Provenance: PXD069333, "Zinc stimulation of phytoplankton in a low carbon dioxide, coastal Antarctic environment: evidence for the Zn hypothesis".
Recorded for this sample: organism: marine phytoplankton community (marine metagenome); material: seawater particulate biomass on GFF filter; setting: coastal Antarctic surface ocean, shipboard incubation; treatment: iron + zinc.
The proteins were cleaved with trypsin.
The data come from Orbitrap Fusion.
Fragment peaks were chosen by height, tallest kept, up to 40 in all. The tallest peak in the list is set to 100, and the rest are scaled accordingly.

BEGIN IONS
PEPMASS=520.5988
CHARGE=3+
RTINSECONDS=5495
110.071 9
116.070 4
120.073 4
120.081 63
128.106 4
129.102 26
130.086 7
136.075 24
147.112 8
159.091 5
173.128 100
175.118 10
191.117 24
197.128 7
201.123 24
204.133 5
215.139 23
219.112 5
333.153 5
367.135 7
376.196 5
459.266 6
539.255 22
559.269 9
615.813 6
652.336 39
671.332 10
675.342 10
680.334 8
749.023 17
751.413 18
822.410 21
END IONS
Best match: SIELGGDHVLYSNR
Estimated confidence: 0.99
Molecular formula: C67H106N20O23; Mass error: +0.4 ppm; Intensity explained: 55%; Bonds covered: 8 of 13; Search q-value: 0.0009; Observed mass: 1558.775 Da; Order taken from the database: S1-I2, G5-H8, S12-N13
Peak identities: 110.071 [imm H], 136.075 [imm Y], 173.128 [a2], 175.118 [y1], 201.123 [b2], 367.135 [GGDH internal], 376.196 [y3], 539.255 [y4], 559.269 [y10++], 615.813 [y11++], 652.336 [y5], 671.332 [y12-H2O++], 680.334 [y12++], 751.413 [y6]